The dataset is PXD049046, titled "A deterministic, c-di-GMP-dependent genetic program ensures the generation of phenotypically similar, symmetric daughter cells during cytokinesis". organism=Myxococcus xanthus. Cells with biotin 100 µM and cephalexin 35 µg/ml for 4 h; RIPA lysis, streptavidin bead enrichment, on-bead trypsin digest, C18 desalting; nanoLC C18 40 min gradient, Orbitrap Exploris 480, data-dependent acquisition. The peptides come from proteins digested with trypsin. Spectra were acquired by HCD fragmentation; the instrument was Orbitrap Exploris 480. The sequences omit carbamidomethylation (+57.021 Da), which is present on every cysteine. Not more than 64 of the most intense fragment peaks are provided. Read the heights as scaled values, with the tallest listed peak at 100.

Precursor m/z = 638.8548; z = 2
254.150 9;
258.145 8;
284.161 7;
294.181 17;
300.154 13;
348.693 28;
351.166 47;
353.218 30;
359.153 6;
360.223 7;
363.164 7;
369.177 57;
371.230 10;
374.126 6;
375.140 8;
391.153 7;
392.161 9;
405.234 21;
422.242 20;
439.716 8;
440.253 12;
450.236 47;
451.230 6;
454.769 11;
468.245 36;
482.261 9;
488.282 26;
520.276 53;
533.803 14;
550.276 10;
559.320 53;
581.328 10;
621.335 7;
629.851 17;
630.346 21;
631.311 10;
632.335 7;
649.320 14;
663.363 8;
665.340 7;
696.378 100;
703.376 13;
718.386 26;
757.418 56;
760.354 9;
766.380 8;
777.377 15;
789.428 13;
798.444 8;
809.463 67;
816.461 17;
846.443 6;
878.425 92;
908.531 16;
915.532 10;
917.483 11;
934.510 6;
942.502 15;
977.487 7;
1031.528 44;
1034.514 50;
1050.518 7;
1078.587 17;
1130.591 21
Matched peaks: 258.145 -> int(VGT), 348.693 -> y7^2+, 351.166 -> b4-18, 360.223 -> y3, 369.177 -> b4, 371.230 -> int(GTVI), 405.234 -> y8^2+, 440.253 -> a5, 450.236 -> b5-18, 454.769 -> y9^2+, 468.245 -> b5, 488.282 -> y5, 533.803 -> y11^2+, 559.320 -> y6, 581.328 -> b6, 629.851 -> parent-18^2+, 630.346 -> parent-17^2+, 696.378 -> y7, 718.386 -> b7, 789.428 -> b8, 809.463 -> y8, 846.443 -> b9, 908.531 -> y9, 917.483 -> b10, 1031.528 -> b11, 1130.591 -> b12
Proposed sequence: [Gln->pyro-Glu]-QVGTVIHAGANVK [almost certain]
Elemental formula: C56H93N17O17; Precursor mass error: +1.2 ppm; Matched intensity: 54%; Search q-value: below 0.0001; Species: Myxococcus xanthus; Observed mass: 1275.695 Da
Probably mixed in: ELGVTQEPEFK (2+), giving 294.181 -> y2, 300.154 -> b3, 520.276 -> y4, 649.320 -> y5, 777.377 -> y6, 878.425 -> y7, 977.487 -> y8, 1034.514 -> y9